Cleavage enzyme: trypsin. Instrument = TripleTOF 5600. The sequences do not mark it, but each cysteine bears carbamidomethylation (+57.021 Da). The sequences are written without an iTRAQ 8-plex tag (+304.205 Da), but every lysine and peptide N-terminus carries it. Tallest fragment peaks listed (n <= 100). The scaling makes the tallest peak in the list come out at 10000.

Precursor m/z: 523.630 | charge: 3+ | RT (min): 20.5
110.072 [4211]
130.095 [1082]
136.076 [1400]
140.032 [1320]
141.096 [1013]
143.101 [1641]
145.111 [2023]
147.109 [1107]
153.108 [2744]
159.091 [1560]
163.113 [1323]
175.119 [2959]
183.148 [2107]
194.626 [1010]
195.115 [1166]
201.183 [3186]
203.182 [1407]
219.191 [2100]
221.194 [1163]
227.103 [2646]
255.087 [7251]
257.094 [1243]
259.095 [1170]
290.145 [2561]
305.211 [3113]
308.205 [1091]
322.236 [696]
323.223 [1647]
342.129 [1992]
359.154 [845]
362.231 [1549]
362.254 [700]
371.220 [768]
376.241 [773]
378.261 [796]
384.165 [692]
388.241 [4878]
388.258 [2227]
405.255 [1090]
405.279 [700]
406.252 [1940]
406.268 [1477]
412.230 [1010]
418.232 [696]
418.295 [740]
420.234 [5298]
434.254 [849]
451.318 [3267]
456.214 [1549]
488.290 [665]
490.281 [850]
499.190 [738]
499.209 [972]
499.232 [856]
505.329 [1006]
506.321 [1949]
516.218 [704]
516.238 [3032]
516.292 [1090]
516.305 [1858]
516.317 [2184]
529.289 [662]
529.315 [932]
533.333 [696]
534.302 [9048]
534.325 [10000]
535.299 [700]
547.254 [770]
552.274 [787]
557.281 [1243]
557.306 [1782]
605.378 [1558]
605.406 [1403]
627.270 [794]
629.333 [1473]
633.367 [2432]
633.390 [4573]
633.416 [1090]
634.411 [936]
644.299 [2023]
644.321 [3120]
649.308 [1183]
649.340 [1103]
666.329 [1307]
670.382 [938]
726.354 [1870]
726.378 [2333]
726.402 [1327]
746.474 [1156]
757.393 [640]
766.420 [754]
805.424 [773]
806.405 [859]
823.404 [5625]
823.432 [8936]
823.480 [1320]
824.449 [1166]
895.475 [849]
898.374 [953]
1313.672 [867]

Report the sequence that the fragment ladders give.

Taking the precursor at m/z 523.630 with its charge of 3+, we get a neutral mass of 1567.868 Da.

y ladder as read from the C-terminus, with water plus a proton (19.018) as the base:
y1 175.119: +156.101 = R
y2 290.145: +115.026 = D
y4 516.238: +226.093 = a gap (could be E + P, in either order)
y5 629.333: +113.095 = L/I
y6 726.378: +97.045 = P
y7 823.432: +97.054 = P
Spacing between the final y ion and MH+: 745.44 = residues left unassigned

b ladder, read from the N-terminal end, beginning with a proton (1.007):
b1 406.268: +405.261 = T with the terminal +304.21
b2 534.325: +128.057 = Q
b3 633.390: +99.065 = V
b4 746.474: +113.084 = L/I

That gives TQVLPPL[226.093 Da]DR; these steps do not settle the rest. Mass does not tell L from I, so L stands for either.

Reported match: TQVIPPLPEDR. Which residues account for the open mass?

- PE: calculated 226.095, observed 226.093
The whole peptide comes to 1567.888 Da, against 1567.868 measured.

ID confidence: very strong, 99%
Peak identities:
- y1, 175.119
- y2, 290.145
- y4, 516.238
- y5, 629.333
- y6, 726.378
- y7, 823.432
- y7++, 412.230
- b1, 406.268
- b2, 534.325
- b3, 633.390
- b4, 746.474
- y4-NH3, 499.209
- y7-H2O, 805.424
- y7-NH3, 806.405
- b2-H2O, 516.305
- a1, 378.261
- a2, 506.321
- a3, 605.406
- PED internal, 342.129
- PPLP internal, 405.255
- PPLPE internal, 534.302
- PLPED internal, 552.274
- cleaved tag, 305.211
- PPLPE internal 13C, 535.299
- y7 13C, 824.449